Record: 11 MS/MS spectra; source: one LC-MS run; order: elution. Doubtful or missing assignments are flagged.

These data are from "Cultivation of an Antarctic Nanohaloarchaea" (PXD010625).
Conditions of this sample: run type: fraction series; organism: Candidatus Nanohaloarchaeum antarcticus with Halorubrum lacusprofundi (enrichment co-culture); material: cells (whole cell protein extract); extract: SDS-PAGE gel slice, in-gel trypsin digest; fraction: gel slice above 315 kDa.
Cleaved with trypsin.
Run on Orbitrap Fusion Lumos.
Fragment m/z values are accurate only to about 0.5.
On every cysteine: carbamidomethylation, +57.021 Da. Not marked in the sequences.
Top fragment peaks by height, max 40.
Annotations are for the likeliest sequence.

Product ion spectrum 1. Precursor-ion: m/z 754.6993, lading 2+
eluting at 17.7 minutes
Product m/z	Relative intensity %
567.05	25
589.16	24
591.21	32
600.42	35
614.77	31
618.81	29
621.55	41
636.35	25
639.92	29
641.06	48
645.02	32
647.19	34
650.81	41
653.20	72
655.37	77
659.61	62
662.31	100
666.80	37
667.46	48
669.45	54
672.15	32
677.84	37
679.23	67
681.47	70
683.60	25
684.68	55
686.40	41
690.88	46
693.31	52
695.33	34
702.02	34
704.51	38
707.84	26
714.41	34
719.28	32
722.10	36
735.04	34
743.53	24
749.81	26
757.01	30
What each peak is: -
Peptide call: unknown
Neutral mass: 1507.384 Da

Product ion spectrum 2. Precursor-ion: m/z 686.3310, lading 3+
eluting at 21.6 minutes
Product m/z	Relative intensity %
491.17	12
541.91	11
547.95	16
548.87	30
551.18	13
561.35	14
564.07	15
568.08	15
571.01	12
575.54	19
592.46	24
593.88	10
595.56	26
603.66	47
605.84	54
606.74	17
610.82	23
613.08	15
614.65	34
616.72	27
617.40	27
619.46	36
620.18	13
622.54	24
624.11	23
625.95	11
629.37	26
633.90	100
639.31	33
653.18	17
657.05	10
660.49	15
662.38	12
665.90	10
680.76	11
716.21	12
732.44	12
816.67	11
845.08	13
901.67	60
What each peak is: -
Peptide call: no confident match
Neutral mass: 2055.971 Da

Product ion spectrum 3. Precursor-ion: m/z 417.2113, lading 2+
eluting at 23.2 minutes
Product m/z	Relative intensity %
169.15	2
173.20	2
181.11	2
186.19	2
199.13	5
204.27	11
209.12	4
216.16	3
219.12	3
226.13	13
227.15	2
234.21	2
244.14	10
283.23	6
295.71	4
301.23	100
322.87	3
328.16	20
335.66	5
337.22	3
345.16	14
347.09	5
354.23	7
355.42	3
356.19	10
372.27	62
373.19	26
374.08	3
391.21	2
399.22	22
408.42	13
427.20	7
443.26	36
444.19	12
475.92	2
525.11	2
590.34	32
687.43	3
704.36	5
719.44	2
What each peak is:
- y2 +GK, 204.27
- y3 +P, 301.23
- y4 +A, 372.27
- y5 +A, 443.26
- y6 +F, 590.34
- y6++, 295.71
- y7 +N, 704.36
- b2 +EN, 244.14
- b3 +F, 391.21
- y2-H2O, 186.19
- y3-H2O, 283.23
- y4-H2O, 354.23
- b2-H2O, 226.13
- a2, 216.16
- precursor-H2O++, 408.42
Peptide call: ENFAAPGK [99%]
Precursor mass error: +0.2 ppm | Cleavages seen: 6 of 7 | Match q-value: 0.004 | Neutral mass: 832.408 Da | Order not fixed by the main ion series: G7-K8

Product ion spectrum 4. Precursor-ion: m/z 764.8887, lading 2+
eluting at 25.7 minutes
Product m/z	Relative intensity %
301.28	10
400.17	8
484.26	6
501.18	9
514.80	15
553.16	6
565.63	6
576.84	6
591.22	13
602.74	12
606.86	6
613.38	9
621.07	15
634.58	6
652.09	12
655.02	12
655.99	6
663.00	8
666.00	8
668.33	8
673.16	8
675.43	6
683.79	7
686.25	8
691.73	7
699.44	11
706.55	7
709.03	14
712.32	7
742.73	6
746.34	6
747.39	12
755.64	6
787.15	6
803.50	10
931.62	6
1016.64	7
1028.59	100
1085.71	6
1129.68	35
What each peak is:
- y6, 675.43
- y7 +A, 746.34
- y8 +G, 803.50
- y9 +Q, 931.62
- y10 +P, 1028.59
- y10++, 514.80
- y11 +T, 1129.68
- b3 +DAN, 301.28
- b4 +V, 400.17
- b5 +T, 501.18
- y13-H2O++, 663.00
- b5-NH3, 484.26
Peptide call: DANVTPQGANATLTR [98%]
Precursor mass error: -0.8 ppm | Cleavages seen: 7 of 14 | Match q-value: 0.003 | Neutral mass: 1527.763 Da | Order not fixed by the main ion series: D1-N3, N10-R15

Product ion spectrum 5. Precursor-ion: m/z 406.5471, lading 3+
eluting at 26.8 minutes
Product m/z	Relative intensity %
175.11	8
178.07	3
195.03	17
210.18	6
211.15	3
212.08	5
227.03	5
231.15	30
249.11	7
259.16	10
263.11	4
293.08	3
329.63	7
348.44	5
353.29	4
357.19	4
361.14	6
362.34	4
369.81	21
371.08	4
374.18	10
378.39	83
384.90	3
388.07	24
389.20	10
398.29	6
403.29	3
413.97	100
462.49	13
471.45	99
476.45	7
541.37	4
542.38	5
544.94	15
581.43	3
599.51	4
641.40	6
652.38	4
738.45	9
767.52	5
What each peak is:
- y1 +R, 175.11
- y3 +VE, 403.29
- y6++ +PVR, 378.39
- y7++ +A, 413.97
- y8++ +D, 471.45
- y9++ +F, 544.94
- y4-H2O, 541.37
- y6-NH3, 738.45
- y8-H2O++, 462.49
- b2-H2O, 259.16
- b3-H2O, 374.18
- a2, 249.11
Peptide call: EFDAPVRVER [99%]
Precursor mass error: -0.5 ppm | Cleavages seen: 6 of 9 | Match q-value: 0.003 | Neutral mass: 1216.619 Da | Order not fixed by the main ion series: P5-R7, V8-E9

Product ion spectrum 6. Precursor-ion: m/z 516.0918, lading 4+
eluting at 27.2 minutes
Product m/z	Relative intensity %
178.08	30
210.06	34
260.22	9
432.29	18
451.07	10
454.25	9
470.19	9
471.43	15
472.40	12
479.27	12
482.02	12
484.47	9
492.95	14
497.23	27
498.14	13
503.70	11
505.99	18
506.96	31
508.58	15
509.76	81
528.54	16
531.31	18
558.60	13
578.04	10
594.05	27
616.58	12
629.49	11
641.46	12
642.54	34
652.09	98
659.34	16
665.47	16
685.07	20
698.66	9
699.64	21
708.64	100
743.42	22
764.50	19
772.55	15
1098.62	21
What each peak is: -
Peptide call: unassigned
Neutral mass: 2060.338 Da

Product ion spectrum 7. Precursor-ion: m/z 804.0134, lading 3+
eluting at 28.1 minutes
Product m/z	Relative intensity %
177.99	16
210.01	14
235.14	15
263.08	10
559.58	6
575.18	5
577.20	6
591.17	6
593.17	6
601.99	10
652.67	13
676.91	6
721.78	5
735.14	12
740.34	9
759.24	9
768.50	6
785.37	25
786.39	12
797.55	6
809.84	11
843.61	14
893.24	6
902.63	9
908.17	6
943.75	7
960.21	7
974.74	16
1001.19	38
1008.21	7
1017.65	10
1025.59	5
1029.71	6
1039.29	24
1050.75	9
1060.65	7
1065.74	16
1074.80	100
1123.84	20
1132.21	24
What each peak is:
- y14++, 809.84
- y16++ +AD, 902.63
- y16+++, 601.99
- y17++ +D, 960.21
- y18++ +D, 1017.65
- b17++, 974.74
- b18++ +E, 1039.29
- b20++ +AD, 1132.21
- b16-H2O++, 908.17
- a2, 235.14
- y2 or b2, 263.08
- b19-H2O++ or y19-H2O++, 1065.74
- b19++ or y19++, 1074.80
Peptide call: YVNDDADGERREIGELDEADE [95%]
Precursor mass error: -0.8 ppm | Cleavages seen: 7 of 20 | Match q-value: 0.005 | Neutral mass: 2409.018 Da | Order not fixed by the main ion series: Y1-N3, A6-D7, G8-D17, A19-D20

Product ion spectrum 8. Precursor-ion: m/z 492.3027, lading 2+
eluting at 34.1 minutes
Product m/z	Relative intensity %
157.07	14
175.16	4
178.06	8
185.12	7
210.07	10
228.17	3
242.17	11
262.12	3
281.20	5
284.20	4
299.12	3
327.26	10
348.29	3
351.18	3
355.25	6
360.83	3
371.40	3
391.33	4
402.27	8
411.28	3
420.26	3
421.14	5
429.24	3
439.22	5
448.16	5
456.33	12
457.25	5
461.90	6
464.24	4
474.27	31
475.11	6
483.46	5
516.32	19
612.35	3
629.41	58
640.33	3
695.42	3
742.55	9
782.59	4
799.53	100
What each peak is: -
Peptide call: no peptide assigned
Neutral mass: 982.591 Da

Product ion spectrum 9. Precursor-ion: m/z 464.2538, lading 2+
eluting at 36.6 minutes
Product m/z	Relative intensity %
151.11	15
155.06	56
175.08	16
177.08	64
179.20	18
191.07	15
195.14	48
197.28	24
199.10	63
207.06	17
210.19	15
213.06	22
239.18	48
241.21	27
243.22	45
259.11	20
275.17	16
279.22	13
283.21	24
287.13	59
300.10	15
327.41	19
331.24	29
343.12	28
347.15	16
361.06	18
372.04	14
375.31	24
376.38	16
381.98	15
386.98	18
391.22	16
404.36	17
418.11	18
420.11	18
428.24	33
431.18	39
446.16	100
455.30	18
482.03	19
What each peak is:
- y1 +R, 175.08
- y2 +R, 331.24
- y3 +P, 428.24
- b2 +EE, 259.11
- b3 +Q, 386.98
- b2-H2O, 241.21
- precursor-H2O++, 455.30
Peptide call: EEQLPRR [30%]
Neutral mass: 926.493 Da

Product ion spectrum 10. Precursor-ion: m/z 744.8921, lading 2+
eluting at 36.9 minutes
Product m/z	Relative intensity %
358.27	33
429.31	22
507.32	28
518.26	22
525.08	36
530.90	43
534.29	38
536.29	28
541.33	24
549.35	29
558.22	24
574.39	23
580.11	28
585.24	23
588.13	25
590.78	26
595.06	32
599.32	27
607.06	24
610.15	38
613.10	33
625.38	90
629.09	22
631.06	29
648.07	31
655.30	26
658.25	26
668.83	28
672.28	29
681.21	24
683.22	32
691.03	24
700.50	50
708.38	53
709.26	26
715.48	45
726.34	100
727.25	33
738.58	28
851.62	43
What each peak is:
- y4, 358.27
- y5 +A, 429.31
- y7 +PV, 625.38
- y8 +L, 738.58
- y9 +L, 851.62
- b4, 525.08
Peptide call: MYDDILLPVAPGGK [70%]
Neutral mass: 1487.770 Da

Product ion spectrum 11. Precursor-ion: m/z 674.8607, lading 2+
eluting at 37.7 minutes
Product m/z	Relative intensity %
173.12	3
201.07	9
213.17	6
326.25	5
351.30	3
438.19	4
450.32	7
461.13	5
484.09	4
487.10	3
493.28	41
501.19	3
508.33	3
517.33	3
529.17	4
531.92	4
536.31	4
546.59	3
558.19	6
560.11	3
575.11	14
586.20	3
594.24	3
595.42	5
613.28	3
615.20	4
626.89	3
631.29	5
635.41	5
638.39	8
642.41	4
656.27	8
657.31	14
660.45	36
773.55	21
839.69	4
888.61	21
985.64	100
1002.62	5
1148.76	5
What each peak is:
- y3 +GFK, 351.30
- y4 +V, 450.32
- y6 +PI, 660.45
- y7 +L, 773.55
- y8 +D, 888.61
- y9 +P, 985.64
- y9++, 493.28
- y10 +Y, 1148.76
- y10++, 575.11
- b2 +EA, 201.07
- b4 +YP, 461.13
- y6-H2O, 642.41
- b5-H2O, 558.19
- a2, 173.12
Peptide call: EAYPDLPIVGFK [99%]
Precursor mass error: -0.4 ppm | Cleavages seen: 7 of 11 | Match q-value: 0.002 | Neutral mass: 1347.707 Da | Order not fixed by the main ion series: E1-A2, P7-I8, G10-K12